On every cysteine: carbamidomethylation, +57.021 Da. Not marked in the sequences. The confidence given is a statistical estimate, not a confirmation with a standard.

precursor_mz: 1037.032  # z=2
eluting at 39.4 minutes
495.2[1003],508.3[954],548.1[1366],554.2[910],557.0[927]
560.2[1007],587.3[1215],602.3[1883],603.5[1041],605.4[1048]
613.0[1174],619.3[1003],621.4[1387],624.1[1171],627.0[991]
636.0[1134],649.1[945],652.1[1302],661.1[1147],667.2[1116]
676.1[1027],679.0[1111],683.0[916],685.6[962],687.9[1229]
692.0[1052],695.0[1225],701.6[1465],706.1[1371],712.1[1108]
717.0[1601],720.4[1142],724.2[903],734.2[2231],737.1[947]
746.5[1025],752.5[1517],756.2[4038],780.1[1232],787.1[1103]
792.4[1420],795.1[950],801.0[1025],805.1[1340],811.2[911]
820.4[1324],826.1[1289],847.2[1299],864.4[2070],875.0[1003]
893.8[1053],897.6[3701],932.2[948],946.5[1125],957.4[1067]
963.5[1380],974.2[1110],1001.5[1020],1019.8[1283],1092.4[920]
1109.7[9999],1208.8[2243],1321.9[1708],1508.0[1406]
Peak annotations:
y5+: 602.3
y6+: 701.6
y8+: 897.6
y10+: 1109.7
y11+: 1208.8
y12+: 1321.9
y14+: 1508.0
b4+: 495.2
b7+: 752.5
b6-H2O+: 605.4
b9-H2O+: 946.5
Likeliest peptide: SFMEAGELVPDPVVNEIVK
Confidence: 99%
Mods: none; Molecular formula: C93H149N21O30S; Theoretical neutral mass: 2072.0500 Da; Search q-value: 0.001; Measured neutral mass: 2072.049 Da

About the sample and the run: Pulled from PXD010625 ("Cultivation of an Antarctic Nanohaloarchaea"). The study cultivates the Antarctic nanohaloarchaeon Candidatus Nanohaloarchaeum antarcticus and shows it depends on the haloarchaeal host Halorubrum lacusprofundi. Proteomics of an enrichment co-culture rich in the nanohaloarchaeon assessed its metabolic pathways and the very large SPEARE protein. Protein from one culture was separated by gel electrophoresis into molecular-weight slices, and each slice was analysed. Protease for the digest: trypsin. Data were collected on Orbitrap Fusion Lumos. Fragment tolerance: 0.5 m/z.